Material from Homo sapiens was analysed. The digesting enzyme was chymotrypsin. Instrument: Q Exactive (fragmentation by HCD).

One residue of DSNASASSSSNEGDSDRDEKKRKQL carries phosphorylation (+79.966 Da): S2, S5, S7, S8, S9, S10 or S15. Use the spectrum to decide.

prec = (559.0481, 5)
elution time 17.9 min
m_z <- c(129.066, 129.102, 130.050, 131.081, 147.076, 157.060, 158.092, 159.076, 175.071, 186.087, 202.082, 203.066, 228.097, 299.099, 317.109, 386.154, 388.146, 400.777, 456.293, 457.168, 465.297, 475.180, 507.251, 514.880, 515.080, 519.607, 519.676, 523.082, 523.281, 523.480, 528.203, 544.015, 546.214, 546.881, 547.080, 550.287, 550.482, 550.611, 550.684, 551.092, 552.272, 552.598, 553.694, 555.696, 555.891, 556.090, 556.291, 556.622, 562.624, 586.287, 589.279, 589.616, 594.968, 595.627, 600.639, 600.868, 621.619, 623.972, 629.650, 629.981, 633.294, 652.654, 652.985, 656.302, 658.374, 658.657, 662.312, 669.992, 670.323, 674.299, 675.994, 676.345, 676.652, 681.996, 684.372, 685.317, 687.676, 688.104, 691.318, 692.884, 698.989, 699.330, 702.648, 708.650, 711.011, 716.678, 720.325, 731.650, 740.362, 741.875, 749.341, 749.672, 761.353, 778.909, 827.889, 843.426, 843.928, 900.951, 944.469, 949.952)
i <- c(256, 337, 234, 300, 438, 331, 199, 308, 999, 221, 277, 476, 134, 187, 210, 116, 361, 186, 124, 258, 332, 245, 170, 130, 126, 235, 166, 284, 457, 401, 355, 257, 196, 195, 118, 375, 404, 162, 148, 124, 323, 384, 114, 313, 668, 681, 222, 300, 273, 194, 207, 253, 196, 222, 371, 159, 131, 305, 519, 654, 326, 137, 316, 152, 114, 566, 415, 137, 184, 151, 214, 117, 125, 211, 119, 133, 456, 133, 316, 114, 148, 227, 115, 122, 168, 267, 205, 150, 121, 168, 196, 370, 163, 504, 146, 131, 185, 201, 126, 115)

Looking at y13^3+ at 552.272, y15^3+ at 633.294 and y11^2+ at 741.875, the match is with S15, not with S10. The ions y13^3+ at 552.272, y15^3+ at 633.294 and y16^3+ at 662.312 fit S15 and not S9. y13^3+ at 552.272, y15^3+ at 633.294 and y16^3+ at 662.312 can be matched with the modification on S15, but not with it on S8. S15 is the site: DSNASASSSSNEGDS(ph)DRDEKKRKQL.

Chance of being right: 98%
Labelled peaks: 175.071 (a2), 203.066 (b2), 299.099 (b3-H2O), 317.109 (b3), 388.146 (b4), 400.777 (y6^2+), 456.293 (y7-H2O^2+), 457.168 (b5-H2O), 465.297 (y7^2+), 475.180 (b5), 528.203 (b6-H2O), 546.214 (b6), 552.272 (y13^3+), 600.868 (y9^2+), 633.294 (y15^3+), 658.374 (y10^2+), 662.312 (y16^3+), 691.318 (y17^3+), 692.884 (y11-H3PO4^2+), 720.325 (y18^3+), 741.875 (y11^2+), 749.341 (y19^3+), 749.672 (y19^3+ isotope), 778.909 (y13-H3PO4^2+), 827.889 (y13^2+), 843.426 (y14-H3PO4^2+), 843.928 (y14-H3PO4^2+ isotope)